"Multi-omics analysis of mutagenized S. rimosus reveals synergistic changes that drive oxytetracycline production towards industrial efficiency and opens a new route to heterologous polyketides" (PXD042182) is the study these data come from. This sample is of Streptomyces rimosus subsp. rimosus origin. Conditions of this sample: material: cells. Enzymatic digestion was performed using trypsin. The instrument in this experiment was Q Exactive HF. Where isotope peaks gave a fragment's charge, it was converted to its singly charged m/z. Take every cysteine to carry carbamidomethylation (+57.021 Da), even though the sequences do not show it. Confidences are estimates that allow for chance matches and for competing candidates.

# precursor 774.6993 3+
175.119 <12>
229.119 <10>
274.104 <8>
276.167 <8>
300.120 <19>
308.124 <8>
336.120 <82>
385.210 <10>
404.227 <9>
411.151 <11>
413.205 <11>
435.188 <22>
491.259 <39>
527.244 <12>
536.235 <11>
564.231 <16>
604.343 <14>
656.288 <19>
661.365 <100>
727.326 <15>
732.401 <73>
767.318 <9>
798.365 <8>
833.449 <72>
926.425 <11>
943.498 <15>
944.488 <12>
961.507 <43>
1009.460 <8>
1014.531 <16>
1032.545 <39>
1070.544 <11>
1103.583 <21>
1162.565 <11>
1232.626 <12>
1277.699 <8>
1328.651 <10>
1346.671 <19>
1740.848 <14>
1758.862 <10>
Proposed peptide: DGYVEPSDINEAAQTAGLSQTR
Chance of being right: 99%
Modified residues: none | Theoretical neutral mass: 2321.0771 Da | Precursor error: -0.5 ppm | Intensity explained: 87% | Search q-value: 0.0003 | Protein match: DUF3052 domain-containing protein (SRIMR7_28270, A0ABY3Z6W5) | Residues: 101-122 | Protein's organism: Streptomyces rimosus | Order not fixed by the main ion series: D1-Y3, P6-I9
Peak identities:
175.119 <12> y_1
229.119 <10> internal VE
274.104 <8> ?
276.167 <8> y_2
300.120 <19> internal PSD
308.124 <8> a_3
336.120 <82> b_3
385.210 <10> ?
404.227 <9> y_3
411.151 <11> ?
413.205 <11> internal VEPS
435.188 <22> b_4
491.259 <39> y_4
527.244 <12> internal PSDIN
536.235 <11> a_5
564.231 <16> b_5
604.343 <14> y_5
656.288 <19> internal PSDINE
661.365 <100> y_6
727.326 <15> ?
732.401 <73> y_7
767.318 <9> ?
798.365 <8> ?
833.449 <72> y_8
926.425 <11> ?
943.498 <15> y_9-H2O
944.488 <12> y_9-NH3
961.507 <43> y_9
1009.460 <8> ?
1014.531 <16> y_10-H2O
1032.545 <39> y_10
1070.544 <11> ?
1103.583 <21> y_11
1162.565 <11> ?
1232.626 <12> y_12
1277.699 <8> ?
1328.651 <10> y_13-H2O
1346.671 <19> y_13
1740.848 <14> y_17-H2O
1758.862 <10> y_17